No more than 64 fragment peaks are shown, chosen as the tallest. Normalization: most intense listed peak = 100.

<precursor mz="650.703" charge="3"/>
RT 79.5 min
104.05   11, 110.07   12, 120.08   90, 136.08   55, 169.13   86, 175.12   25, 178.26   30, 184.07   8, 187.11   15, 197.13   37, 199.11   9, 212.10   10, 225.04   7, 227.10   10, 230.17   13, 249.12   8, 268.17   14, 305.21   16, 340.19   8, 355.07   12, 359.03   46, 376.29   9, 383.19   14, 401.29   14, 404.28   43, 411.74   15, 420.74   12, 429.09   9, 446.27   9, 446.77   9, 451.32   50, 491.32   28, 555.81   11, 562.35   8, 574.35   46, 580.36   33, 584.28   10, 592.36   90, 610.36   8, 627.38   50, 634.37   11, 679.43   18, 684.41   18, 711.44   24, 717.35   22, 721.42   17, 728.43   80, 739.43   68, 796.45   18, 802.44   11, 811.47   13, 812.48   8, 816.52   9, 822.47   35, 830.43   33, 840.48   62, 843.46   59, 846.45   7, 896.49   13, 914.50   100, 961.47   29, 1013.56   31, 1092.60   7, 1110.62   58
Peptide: [TMTpro]-VSTFTPVADTPELLR
Confidence: 99%
Next best: none
Modified residues: a TMTpro tag on the N-terminus
Molecular formula: C82[13C]7H145N19[15N]2O27
Bond coverage: 12 of 14
Protein: Nebulin-related-anchoring protein (Nrap, Q80XB4)
Organism: Mus musculus
Residues the ladder does not order: P11-E12
Peak identities:
m/z 175.12: y1
m/z 401.29: y3
m/z 627.38: y5
m/z 728.43: y6
m/z 843.46: y7
m/z 914.50: y8
m/z 1013.56: y9
m/z 1110.62: y10
m/z 555.81: y10++
m/z 404.28: b1
m/z 491.32: b2
m/z 592.36: b3
m/z 739.43: b4
m/z 840.48: b5
m/z 610.36: y5-NH3
m/z 896.49: y8-H2O
m/z 1092.60: y10-H2O
m/z 574.35: b3-H2O
m/z 721.42: b4-H2O
m/z 822.47: b5-H2O
m/z 376.29: a1
m/z 711.44: a4
m/z 812.48: a5
m/z 169.13: internal PV-CO
m/z 197.13: internal PV
m/z 199.11: internal TP
m/z 227.10: internal PE
m/z 249.12: internal TF
m/z 268.17: internal PVA
m/z 340.19: internal PEL
m/z 383.19: internal PVAD
m/z 120.08: imm(F)
m/z 305.21: intact tag

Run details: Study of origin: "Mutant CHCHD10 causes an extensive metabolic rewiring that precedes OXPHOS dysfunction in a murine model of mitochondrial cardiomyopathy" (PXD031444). organism=Mus musculus. The sample: material: heart. Proteins were subjected to digestion with trypsin. Note that the data were acquired on Orbitrap Fusion Lumos with HCD fragmentation.